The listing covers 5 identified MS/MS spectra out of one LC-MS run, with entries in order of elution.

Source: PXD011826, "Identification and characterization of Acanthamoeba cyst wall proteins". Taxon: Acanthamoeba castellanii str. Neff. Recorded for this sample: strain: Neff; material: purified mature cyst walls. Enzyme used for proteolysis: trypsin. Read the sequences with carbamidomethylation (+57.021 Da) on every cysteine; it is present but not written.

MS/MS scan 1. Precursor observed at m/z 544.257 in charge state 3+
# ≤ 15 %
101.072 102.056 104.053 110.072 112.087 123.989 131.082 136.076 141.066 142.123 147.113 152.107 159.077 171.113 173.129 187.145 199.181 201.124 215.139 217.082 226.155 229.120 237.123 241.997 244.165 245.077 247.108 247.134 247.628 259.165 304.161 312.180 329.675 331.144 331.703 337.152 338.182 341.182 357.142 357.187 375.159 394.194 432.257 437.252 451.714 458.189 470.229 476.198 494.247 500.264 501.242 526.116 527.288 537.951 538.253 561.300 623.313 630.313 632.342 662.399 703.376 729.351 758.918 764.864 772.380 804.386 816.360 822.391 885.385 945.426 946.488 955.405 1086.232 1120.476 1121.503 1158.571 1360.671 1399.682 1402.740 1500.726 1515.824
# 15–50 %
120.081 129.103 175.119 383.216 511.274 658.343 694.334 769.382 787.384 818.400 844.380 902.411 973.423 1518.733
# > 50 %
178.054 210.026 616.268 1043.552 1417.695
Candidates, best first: {"RAEGSDLDEFQAHR": 0.99}
Intensity explained: 39% | Stretches of unproven order: R1-E3, G4-S5
Fragment matches: 101.072 = Imm-Q | 102.056 = Imm-E | 110.072 = Imm-H | 112.087 = Imm-R-NH3 | 120.081 = Imm-F | 175.119 = y1 | 247.628 = y4-NH3++ | 312.180 = y2 | 329.675 = y5++ | 357.187 = b3 | 383.216 = y3 | 394.194 = y6++ | 451.714 = y7++ | 494.247 = y4-NH3 | 501.242 = b5 | 511.274 = y4 | 538.253 = prec-H2O+++ | 616.268 = b6 | 658.343 = y5 | 729.351 = b7 | 769.382 = y6-H2O | 787.384 = y6 | 844.380 = b8 | 885.385 = y7-NH3 | 902.411 = y7 | 945.426 = a9 | 955.405 = b9-H2O | 973.423 = b9

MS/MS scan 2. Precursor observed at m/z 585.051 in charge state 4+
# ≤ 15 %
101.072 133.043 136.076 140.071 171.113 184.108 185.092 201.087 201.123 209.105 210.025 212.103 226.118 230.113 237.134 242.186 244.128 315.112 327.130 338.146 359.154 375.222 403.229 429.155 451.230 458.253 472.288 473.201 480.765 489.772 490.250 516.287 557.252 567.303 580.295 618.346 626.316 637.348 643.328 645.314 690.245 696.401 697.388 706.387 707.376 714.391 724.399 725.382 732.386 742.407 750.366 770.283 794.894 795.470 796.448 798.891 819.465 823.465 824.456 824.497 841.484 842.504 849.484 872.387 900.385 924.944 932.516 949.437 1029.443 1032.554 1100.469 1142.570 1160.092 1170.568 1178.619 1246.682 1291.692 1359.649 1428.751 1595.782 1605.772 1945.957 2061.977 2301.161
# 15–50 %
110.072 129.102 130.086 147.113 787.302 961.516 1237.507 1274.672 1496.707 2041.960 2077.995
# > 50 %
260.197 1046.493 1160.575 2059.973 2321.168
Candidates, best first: {"QTDKGLVVHAELPGCNKDDIK": 0.99}
Intensity explained: 65% | Protein: Hsp20/alpha crystallin superfamily protein (ACA1_390590, L8GQ10) | Stretches of unproven order: Q1-T2, D3-V7, A10-E11, G14-C15
Fragment matches: 101.072 = a1 | 110.072 = Imm-H | 129.102 = y1-H2O | 130.086 = y1-NH3 | 133.043 = Imm-C(cam) | 147.113 = y1 | 171.113 = internal GL | 201.087 = internal AE | 209.105 = internal HA | 212.103 = b2-H2O | 230.113 = b2 | 237.134 = internal VH | 242.186 = y2-H2O | 244.128 = internal DK | 260.197 = y2 | 315.112 = internal PGC | 327.130 = b3-H2O | 338.146 = internal HAE | 359.154 = internal KDD | 375.222 = y3 | 429.155 = internal PGCN | 451.230 = internal HAEL | 473.201 = internal NKDD | 480.765 = b9-H2O++ | 489.772 = b9++ | 490.250 = y4 | 516.287 = b10-H2O++ | 557.252 = internal PGCNK | 580.295 = y10++ | 618.346 = y5 | 626.316 = b6-NH3 | 637.348 = b12-H2O++ | 724.399 = b7-H2O | 725.382 = b7-NH3 | 732.386 = y6 | 742.407 = b7 | 794.894 = b15-NH3++ | 823.465 = b8-H2O | 824.456 = b8-NH3 | 841.484 = b8 | 949.437 = y8 | 961.516 = b9-NH3 | 1032.554 = b10-NH3 | 1046.493 = y9 | 1178.619 = b11 | 1274.672 = b12-NH3 | 1291.692 = b12 | 1359.649 = y12 | 1428.751 = b14-NH3 | 1496.707 = y13 | 1595.782 = y14 | 1945.957 = b18-NH3 | 2059.973 = b19-H2O | 2077.995 = b19

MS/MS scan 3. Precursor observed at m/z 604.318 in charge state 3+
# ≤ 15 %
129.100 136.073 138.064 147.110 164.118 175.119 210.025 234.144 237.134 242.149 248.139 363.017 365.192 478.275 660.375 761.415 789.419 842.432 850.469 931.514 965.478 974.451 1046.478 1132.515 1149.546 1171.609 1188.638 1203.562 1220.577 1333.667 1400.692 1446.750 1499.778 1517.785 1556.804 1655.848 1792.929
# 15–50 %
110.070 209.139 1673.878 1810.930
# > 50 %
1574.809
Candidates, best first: {"HVGALIASASDETIRDR": 0.99}
Intensity explained: 84% | Protein: phosphoglucomutase (alpha-D-glucose-1,6-bisphosphate-dependent) (ACA1_042250, L8GV41) | Stretches of unproven order: S8-D11, T13-D16
Fragment matches: 110.070 = Imm-H | 175.119 = y1 | 209.139 = a2 | 237.134 = b2 | 242.149 = internal GAL | 365.192 = b4 | 478.275 = b5 | 660.375 = y5 | 789.419 = y6 | 974.451 = y8-NH3 | 1132.515 = y10-NH3 | 1149.546 = y10 | 1203.562 = y11-NH3 | 1220.577 = y11 | 1333.667 = y12 | 1446.750 = y13 | 1499.778 = y14-H2O | 1517.785 = y14 | 1556.804 = y15-H2O | 1574.809 = y15 | 1673.878 = y16 | 1810.930 = prec

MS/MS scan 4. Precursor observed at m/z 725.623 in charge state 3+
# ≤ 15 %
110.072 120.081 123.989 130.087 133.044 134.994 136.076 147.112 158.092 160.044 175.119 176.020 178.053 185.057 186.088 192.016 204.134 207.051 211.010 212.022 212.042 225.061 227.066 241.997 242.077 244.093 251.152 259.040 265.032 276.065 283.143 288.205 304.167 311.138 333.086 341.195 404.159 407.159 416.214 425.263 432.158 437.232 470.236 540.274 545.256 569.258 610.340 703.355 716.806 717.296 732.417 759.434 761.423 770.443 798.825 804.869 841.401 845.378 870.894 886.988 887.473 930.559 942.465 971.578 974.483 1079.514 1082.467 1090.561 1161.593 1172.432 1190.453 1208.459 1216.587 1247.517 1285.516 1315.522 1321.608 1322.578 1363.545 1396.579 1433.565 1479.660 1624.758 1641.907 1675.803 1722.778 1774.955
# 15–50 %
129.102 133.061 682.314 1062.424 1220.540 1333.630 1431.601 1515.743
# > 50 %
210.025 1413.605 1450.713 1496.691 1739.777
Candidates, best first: {"DCGVFYADGQGCYPDEHGK": 0.90}
Intensity explained: 18% | Protein: Uncharacterized protein (ACA1_291580, L8HJH4) | Stretches of unproven order: D1-C2, A7-D8, G9-Q10, G11-C12, P14-D15
Fragment matches: 110.072 = Imm-H | 120.081 = Imm-F | 129.102 = y1-H2O | 130.087 = y1-NH3 | 133.044 = Imm-C(cam) | 136.076 = Imm-Y | 147.112 = y1 | 204.134 = y2 | 276.065 = b2 | 333.086 = b3 | 341.195 = y3 | 404.159 = a4 | 432.158 = b4 | 470.236 = y4 | 682.314 = y6 | 717.296 = y13++ | 798.825 = y14++ | 845.378 = y7 | 1062.424 = y9 | 1247.517 = y11 | 1433.565 = y13

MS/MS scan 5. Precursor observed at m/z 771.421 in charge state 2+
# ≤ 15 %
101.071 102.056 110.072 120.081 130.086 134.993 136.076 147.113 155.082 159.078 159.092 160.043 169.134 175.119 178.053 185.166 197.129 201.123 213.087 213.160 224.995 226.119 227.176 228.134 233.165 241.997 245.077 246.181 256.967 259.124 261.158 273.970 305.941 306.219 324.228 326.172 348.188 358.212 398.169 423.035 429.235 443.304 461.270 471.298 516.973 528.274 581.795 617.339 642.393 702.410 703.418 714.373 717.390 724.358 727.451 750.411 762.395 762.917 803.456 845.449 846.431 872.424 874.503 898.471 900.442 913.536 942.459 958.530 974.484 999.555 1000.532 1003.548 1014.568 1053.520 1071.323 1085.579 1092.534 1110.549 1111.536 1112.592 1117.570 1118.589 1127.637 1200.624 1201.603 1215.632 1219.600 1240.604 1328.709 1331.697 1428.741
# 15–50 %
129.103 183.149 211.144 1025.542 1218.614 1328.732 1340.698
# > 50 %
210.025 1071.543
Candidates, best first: {"LPLFPQEQQLGSGK": 0.99}
Intensity explained: 43% | Protein: Glycine--tRNA ligase (ACA1_069650, L8HDW2) | Stretches of unproven order: G11-G13
Fragment matches: 101.071 = Imm-Q | 102.056 = Imm-E | 120.081 = Imm-F | 129.103 = y1-H2O | 130.086 = y1-NH3 | 147.113 = y1 | 183.149 = a2 | 211.144 = b2 | 306.219 = b3-H2O | 324.228 = b3 | 348.188 = y4 | 358.212 = internal PLF | 443.304 = a4 | 461.270 = y5 | 471.298 = b4 | 717.390 = y7 | 724.358 = internal PQEQQL | 846.431 = y8 | 974.484 = y9 | 1071.543 = y10 | 1218.614 = y11 | 1331.697 = y12 | 1428.741 = y13